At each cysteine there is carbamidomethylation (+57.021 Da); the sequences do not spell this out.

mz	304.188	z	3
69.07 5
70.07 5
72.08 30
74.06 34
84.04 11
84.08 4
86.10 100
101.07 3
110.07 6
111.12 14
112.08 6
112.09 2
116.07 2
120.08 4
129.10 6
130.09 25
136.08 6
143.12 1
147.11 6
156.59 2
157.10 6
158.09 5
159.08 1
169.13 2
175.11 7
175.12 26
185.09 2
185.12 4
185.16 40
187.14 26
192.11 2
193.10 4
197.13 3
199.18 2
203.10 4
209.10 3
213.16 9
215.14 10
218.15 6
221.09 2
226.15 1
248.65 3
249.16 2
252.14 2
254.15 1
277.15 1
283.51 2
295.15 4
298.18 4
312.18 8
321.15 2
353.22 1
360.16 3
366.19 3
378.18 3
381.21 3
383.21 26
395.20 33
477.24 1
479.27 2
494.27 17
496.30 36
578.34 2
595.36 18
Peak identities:
m/z 72.08: imm. V
m/z 74.06: a1
m/z 86.10: imm. L/I
m/z 110.07: imm. H
m/z 112.09: imm. R-NH3
m/z 156.59: y2^2
m/z 158.09: y1-NH3
m/z 175.11: a2
m/z 175.12: y1
m/z 185.09: b2-H2O
m/z 185.16: int LV-CO
m/z 187.14: int TL-CO
m/z 192.11: y3^2
m/z 197.13: int TL-H2O
m/z 203.10: b2
m/z 209.10: int AH
m/z 213.16: int LV
m/z 215.14: int TL
m/z 248.65: y4^2
m/z 295.15: y2-NH3
m/z 298.18: parent-H2O^3
m/z 312.18: y2
m/z 366.19: y3-NH3
m/z 383.21: y3
m/z 479.27: y4-NH3
m/z 496.30: y4
m/z 578.34: y5-NH3
m/z 595.36: y5
Candidate peptides:
* TTLVIAHR: 0.70
* TTIVIAHR: 0.30
I/L variants: identical fragment masses.
Precursor neutral mass: 909.542 Da

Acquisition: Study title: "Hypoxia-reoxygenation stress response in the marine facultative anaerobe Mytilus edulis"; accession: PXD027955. Source species: Mytilus edulis. Experimental condition: material: digestive gland mitochondria; extract: phosphoprotein enrichment; treatment: normoxic control. The proteins were cleaved with trypsin. Instrument for these spectra: Q Exactive.